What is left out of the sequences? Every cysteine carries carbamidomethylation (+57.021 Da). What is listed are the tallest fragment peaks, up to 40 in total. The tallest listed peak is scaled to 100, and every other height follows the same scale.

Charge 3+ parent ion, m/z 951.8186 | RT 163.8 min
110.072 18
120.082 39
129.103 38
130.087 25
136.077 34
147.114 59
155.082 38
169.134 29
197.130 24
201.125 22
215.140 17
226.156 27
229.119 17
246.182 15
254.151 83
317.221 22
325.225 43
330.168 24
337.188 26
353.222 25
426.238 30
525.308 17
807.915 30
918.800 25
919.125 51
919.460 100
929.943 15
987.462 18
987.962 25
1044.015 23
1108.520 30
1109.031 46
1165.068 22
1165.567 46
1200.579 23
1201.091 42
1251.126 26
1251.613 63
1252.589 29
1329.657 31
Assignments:
| m/z | ion |
|---|---|
| 120.082 | immonium F |
| 129.103 | y1-H2O |
| 130.087 | y1-NH3 |
| 136.077 | immonium Y |
| 147.114 | y1 |
| 155.082 | PG internal |
| 169.134 | a2 |
| 197.130 | b2 |
| 201.125 | VT internal |
| 226.156 | a3 |
| 229.119 | LD internal |
| 246.182 | y2 |
| 254.151 | b3 |
| 317.221 | y3 |
| 325.225 | a4 |
| 353.222 | b4 |
| 426.238 | PGVTA internal |
| 525.308 | b6 |
| 807.915 | y15^2 |
| 929.943 | y17^2 |
| 987.462 | y18^2 |
| 987.962 | y18^2 13C |
| 1044.015 | y19^2 |
| 1108.520 | y20^2 |
| 1109.031 | y20^2 13C |
| 1165.068 | y21^2 |
| 1165.567 | y21^2 13C |
| 1200.579 | y22^2 |
| 1251.126 | y23^2 |
Top candidate: VPGVTAIELDEDTGTFRIYGESADAVK
Certainty: firm
Modified residues: none
Elemental formula: C125H197N31O45
Monoisotopic mass: 2852.4080 Da
Mass error: +9.1 ppm
Matched intensity: 68%
Cleavages seen: 13 of 26
Organism: Homo sapiens

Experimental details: Sample from Homo sapiens. Conditions of this sample: method: Q Exactive, LC-MS/MS. The proteins underwent trypsin digestion. Dissociation method: HCD.